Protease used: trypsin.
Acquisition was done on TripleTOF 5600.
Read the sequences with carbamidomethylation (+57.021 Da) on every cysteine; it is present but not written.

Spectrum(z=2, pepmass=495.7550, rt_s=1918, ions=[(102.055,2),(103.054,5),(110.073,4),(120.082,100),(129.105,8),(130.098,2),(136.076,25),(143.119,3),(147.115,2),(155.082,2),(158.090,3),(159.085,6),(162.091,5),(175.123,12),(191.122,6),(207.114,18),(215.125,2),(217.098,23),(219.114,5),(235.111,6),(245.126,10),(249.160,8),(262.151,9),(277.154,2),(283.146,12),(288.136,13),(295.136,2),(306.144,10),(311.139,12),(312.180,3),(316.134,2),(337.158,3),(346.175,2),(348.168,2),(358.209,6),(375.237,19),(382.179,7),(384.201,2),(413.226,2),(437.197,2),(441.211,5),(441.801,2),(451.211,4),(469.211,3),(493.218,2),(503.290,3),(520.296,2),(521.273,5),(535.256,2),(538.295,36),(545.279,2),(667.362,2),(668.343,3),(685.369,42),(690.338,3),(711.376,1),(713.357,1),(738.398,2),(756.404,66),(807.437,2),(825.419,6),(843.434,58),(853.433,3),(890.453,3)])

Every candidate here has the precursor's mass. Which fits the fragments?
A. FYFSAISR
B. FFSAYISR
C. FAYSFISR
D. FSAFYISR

(D)

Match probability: 99%
Fragment matches:
- immonium F, 120.082
- immonium Y, 136.076
- y1-NH3, 158.090
- a2, 207.114
- b2-H2O, 217.098
- internal AF, 219.114
- b2, 235.111
- y2-NH3, 245.126
- internal YI-CO, 249.160
- y2, 262.151
- internal YI, 277.154
- internal FY-CO, 283.146
- b3-H2O, 288.136
- b3, 306.144
- internal FY, 311.139
- y3-NH3, 358.209
- y3, 375.237
- internal AFY, 382.179
- internal SAFY, 469.211
- y4-H2O, 520.296
- y4-NH3, 521.273
- y4, 538.295
- y5-H2O, 667.362
- y5-NH3, 668.343
- y5, 685.369
- y6-H2O, 738.398
- y6, 756.404
- y7-H2O, 825.419
- y7, 843.434